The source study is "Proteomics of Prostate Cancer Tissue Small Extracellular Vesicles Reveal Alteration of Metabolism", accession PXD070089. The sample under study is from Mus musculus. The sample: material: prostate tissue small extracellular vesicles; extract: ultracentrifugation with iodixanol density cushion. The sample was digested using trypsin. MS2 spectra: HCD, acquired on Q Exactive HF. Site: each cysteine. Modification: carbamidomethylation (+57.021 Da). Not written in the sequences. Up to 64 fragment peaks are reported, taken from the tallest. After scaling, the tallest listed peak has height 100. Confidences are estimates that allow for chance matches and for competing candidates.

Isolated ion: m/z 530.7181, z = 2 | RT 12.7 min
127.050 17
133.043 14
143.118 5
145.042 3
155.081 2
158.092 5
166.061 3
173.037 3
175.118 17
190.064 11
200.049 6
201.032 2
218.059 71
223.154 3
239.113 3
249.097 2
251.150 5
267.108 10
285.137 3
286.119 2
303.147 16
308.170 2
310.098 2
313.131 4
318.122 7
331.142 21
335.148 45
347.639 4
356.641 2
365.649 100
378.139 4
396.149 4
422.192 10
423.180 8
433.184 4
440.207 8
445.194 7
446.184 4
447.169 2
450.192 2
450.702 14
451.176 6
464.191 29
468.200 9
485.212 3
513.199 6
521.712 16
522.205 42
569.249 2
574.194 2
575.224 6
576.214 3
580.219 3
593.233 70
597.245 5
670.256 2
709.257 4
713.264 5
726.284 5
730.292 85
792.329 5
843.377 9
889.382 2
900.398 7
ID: CGIHEECR (very high, 99%)
Chemical formula: C40H65N15O15S2 | Error: -0.9 ppm | Explained intensity: 87% | Cleavages seen: 7 of 7 | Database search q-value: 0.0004 | Source protein: Mucin-2 (Fcgbpl1, E9PVG8) | Observed mass: 1059.422 Da | Cleavage: one end was not made by the enzyme | Residues whose order the peaks leave open: none
Peaks accounted for:
127.050 17 unknown
133.043 14 a1
143.118 5 unknown
145.042 3 unknown
155.081 2 unknown
158.092 5 y1-NH3
166.061 3 unknown
173.037 3 unknown
175.118 17 y1
190.064 11 a2
200.049 6 b2-H2O
201.032 2 unknown
218.059 71 b2
223.154 3 int IH-CO
239.113 3 int HE-CO
249.097 2 int HE-H2O
251.150 5 int IH
267.108 10 int HE
285.137 3 unknown
286.119 2 unknown
303.147 16 a3
308.170 2 int GIH
310.098 2 unknown
313.131 4 b3-H2O
318.122 7 y2-NH3
331.142 21 b3
335.148 45 y2
347.639 4 unknown
356.641 2 y5-H2O(2+)
365.649 100 y5(2+)
378.139 4 int HEE-H2O
396.149 4 int HEE
422.192 10 y6(2+)
423.180 8 unknown
433.184 4 unknown
440.207 8 a4
445.194 7 unknown
446.184 4 y3-H2O
447.169 2 y3-NH3
450.192 2 b4-H2O
450.702 14 y7(2+)
451.176 6 unknown
464.191 29 y3
468.200 9 b4
485.212 3 unknown
513.199 6 unknown
521.712 16 precursor-H2O(2+)
522.205 42 precursor-NH3(2+)
569.249 2 a5
574.194 2 unknown
575.224 6 y4-H2O
576.214 3 unknown
580.219 3 unknown
593.233 70 y4
597.245 5 b5
670.256 2 unknown
709.257 4 unknown
713.264 5 y5-NH3
726.284 5 b6
730.292 85 y5
792.329 5 unknown
843.377 9 y6
889.382 2 unknown
900.398 7 y7